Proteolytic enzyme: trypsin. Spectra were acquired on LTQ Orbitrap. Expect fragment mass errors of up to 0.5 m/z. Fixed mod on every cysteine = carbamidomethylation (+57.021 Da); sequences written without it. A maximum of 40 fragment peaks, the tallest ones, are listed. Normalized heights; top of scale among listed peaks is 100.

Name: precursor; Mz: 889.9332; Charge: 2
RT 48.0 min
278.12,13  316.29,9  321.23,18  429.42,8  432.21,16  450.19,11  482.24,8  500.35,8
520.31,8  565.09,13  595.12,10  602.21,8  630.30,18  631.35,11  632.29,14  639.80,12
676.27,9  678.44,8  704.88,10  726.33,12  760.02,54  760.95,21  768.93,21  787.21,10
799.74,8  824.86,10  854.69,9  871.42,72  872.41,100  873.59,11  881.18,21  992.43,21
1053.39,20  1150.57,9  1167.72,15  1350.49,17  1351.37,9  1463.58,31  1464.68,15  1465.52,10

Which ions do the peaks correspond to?
316.29: y2 | 429.42: y3 | 787.21: y6 | 1053.39: y8 | 704.88: y11^2+ | 768.93: y12^2+ | 726.33: b6 | 432.21: b7^2+ | 992.43: b8 | 1350.49: b11 | 1463.58: b12 | 760.02: y12-H2O^2+ | 595.12: b5-NH3 | 881.18: prec-H2O^2+ | 1351.37: b11 M+1 | 1464.68: b12 M+1

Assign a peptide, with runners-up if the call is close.
IEQLQNHENEDIYK[+6.0201] (confidence 99%)

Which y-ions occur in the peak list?
y2, y3, y6, y8, y11 and y12.

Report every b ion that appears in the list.
b6, b7, b8, b11 and b12.

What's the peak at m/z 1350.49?
m/z 1350.49 is identified as b11, representing the first 11 residues (IEQLQNHENED), charge 1+.